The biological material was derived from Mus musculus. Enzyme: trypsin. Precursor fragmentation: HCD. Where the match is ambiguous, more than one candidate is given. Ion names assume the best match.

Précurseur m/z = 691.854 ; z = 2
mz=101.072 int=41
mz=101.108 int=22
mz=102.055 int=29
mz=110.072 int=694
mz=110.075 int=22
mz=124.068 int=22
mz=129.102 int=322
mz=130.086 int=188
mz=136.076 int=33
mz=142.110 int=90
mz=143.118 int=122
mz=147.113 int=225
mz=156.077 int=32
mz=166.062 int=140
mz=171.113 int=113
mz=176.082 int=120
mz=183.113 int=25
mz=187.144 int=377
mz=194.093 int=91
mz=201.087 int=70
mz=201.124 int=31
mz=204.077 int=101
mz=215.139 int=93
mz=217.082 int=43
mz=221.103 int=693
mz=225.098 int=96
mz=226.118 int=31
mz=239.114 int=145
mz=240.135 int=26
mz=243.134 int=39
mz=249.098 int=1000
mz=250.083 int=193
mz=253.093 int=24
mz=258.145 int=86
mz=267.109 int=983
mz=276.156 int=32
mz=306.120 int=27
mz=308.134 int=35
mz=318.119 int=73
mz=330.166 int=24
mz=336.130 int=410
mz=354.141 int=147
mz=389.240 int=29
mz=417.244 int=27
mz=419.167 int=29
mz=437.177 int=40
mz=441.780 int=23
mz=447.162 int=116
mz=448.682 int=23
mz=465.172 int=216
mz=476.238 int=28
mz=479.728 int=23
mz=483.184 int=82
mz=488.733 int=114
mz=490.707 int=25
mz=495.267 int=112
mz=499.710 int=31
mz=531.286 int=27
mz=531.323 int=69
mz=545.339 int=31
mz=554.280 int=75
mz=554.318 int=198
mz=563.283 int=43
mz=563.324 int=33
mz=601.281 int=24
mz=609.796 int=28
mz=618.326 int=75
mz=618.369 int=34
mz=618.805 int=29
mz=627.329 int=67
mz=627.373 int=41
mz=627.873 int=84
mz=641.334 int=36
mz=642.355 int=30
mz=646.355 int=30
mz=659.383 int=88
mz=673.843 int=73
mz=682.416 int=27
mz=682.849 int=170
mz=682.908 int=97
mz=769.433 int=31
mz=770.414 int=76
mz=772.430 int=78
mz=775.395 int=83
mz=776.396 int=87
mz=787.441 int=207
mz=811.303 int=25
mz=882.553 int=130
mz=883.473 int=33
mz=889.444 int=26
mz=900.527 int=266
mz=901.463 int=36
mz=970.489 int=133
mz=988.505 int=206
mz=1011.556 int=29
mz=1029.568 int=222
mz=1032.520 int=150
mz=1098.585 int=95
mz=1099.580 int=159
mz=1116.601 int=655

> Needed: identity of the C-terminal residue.
Lysine (K)

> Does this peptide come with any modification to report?
No modification to report.

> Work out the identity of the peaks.
| m/z | ion |
|---|---|
| 147.113 | y1 +K |
| 276.156 | y2 +E |
| 389.240 | y3 +L |
| 545.339 | y4 +R |
| 659.383 | y5 +N |
| 787.441 | y6 +Q |
| 900.527 | y7 +L |
| 1029.568 | y8 +E |
| 1116.601 | y9 +S |
| 627.329 | y10++ +H |
| 267.109 | b2 +EH |
| 354.141 | b3 +S |
| 483.184 | b4 +E |
| 554.280 | b9++ |
| 618.805 | b10++ +E |
| 129.102 | y1-H2O |
| 130.086 | y1-NH3 |
| 258.145 | y2-H2O |
| 642.355 | y5-NH3 |
| 769.433 | y6-H2O |
| 770.414 | y6-NH3 |
| 1011.556 | y8-H2O |
| 1098.585 | y9-H2O |
| 1099.580 | y9-NH3 |
| 618.326 | y10-H2O++ |
| 249.098 | b2-H2O |
| 336.130 | b3-H2O |
| 465.172 | b4-H2O |
| 488.733 | b8-H2O++ |
| 609.796 | b10-H2O++ |
| 102.055 | a1 |
| 239.114 | a2 |
| 682.849 | precursor-H2O++ |
| 215.139 | internal EL-CO |
| 217.082 | internal SE |
| 225.098 | internal HS |
| 243.134 | internal EL |
| 330.166 | internal SEL |
| 101.072 | immonium Q |
| 101.108 | immonium K |
| 110.072 | immonium H |

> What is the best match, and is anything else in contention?
EHSELQNRLEK
Conf.: 0.99
Next best: none in contention

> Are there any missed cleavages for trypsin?
Missed after R8; count 1.